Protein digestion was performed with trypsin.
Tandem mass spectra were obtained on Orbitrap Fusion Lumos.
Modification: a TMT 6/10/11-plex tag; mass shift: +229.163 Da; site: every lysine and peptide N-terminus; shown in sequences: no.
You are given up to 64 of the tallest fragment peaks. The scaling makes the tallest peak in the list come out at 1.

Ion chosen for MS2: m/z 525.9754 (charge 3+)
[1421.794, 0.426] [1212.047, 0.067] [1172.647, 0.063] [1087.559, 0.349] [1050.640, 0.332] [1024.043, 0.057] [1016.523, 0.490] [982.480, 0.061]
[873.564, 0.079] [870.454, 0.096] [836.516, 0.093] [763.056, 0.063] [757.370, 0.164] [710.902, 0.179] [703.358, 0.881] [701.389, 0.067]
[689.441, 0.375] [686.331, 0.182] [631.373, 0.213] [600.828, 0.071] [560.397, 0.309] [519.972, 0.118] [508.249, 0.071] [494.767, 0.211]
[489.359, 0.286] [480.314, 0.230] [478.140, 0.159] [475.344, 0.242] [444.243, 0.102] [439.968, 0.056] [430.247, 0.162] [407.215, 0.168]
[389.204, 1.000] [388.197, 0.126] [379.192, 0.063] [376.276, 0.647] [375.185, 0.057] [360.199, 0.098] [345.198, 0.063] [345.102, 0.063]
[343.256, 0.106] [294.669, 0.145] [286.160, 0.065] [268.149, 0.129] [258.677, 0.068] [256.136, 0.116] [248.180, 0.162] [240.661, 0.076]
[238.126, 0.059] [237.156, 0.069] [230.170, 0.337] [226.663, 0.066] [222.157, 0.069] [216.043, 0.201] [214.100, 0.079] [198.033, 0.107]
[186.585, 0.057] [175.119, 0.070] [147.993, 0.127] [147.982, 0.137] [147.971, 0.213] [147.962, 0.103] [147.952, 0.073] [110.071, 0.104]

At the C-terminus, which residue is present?
That is lysine (K).

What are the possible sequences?
#1 SRDDALEAIK - 99%

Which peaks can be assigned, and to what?
- 703.358: b4
- 376.276: y1
- 1016.523: b7
- 689.441: y4
- 1087.559: b8
- 230.170: cleaved tag
- 560.397: y3
- 489.359: y2
- 686.331: b4-NH3
- 757.370: b5-NH3
- 294.669: b3(2+)
- 519.972: parent-H2O(3+)
- 444.243: b6(2+)
- 870.454: b6-NH3
- 873.564: y6
- 600.828: b9(2+)
- 237.156: b2(2+)
- 379.192: b5-NH3(2+)

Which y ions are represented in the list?
y1, y2, y3, y4 and y6.

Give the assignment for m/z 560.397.
The peak at m/z 560.397 is assigned to y3, which represents the last 3 residues (AIK), charge 1+.

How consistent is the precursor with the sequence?
theoretical_mz=525.9751; error=+0.6 ppm.